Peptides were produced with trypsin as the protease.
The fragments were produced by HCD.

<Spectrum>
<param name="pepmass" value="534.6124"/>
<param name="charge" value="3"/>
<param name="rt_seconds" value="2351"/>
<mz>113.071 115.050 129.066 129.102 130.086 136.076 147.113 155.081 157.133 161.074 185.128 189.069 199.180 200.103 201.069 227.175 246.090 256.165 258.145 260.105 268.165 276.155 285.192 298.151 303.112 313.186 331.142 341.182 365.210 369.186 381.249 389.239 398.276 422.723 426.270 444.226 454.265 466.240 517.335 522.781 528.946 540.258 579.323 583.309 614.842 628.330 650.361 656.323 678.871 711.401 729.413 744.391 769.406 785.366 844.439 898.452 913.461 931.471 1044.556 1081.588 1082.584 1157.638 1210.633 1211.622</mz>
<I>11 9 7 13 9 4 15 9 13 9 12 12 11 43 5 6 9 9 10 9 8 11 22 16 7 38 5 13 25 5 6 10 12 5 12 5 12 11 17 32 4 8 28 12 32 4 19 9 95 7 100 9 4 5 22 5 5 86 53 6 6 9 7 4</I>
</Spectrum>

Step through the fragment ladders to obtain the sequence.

The 3+ precursor at m/z 534.6124 corresponds to a neutral mass of 1600.815 Da.

The y ions, taken from the C-terminus, build up from water plus a proton (19.018):
y1 147.113: +128.095 = K
y2 276.155: +129.042 = E
y3 389.239: +113.084 = L/I
y4 517.335: +128.096 = K
y6 729.413: +212.078 = a gap (could be D + P, in either order)
y7 844.439: +115.026 = D
y8 931.471: +87.032 = S
y9 1044.556: +113.085 = L/I
y10 1157.638: +113.082 = L/I
Subtract the last y ion from the whole peptide (MH+): 444.18 = a gap of unknown composition

b ladder from the N-terminus, baseline proton = 1.007:
b? 115.050: +114.043 = a gap consistent with N, or G + G
b? 246.090: +131.040 = M
b? 303.112: +57.022 = G

Joining the ladders at b 303.112 and y 1157.638: 142.08 = a gap consistent with A + A

These steps get as far as [114.043]MG[142.08]LLSD[212.078]KLEK, leaving the gaps open. I and L are not distinguished.

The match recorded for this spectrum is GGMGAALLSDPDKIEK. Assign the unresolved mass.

The gap of 114.043 is GG, calculated 114.043.
The gap of 142.08 is AA, calculated 142.074.
The gap of 212.078 is PD, calculated 212.080.
The peptide's calculated mass is 1600.813 Da.

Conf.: 0.99
Peak annotations: {"729.413": "y(6)", "678.871": "y(13)++", "931.471": "y(8)", "1044.556": "y(9)", "200.103": "int GAA", "313.186": "int GAAL", "522.781": "y(9)++", "614.842": "y(11)++", "579.323": "y(10)++", "365.210": "y(6)++", "844.439": "y(7)", "650.361": "y(12)++", "517.335": "y(4)", "147.113": "y(1)", "341.182": "int PDK", "129.102": "y(1)-H2O", "157.133": "int AL-CO", "189.069": "int GM", "454.265": "int PDKI", "185.128": "int AL", "583.309": "int PDKIE", "466.240": "y(8)++", "276.155": "y(2)", "199.180": "int LL-CO", "389.239": "y(3)", "258.145": "y(2)-H2O", "256.165": "int AAL", "744.391": "y(14)++", "1157.638": "y(10)", "130.086": "y(1)-NH3", "161.074": "int GM-CO", "246.090": "b(3)", "260.105": "int MGA", "115.050": "b(2)", "540.258": "b(7)-H2O", "303.112": "b(4)", "711.401": "y(6)-H2O", "129.066": "int GA", "227.175": "int LL", "913.461": "y(8)-H2O", "331.142": "int MGAA", "422.723": "y(7)++"}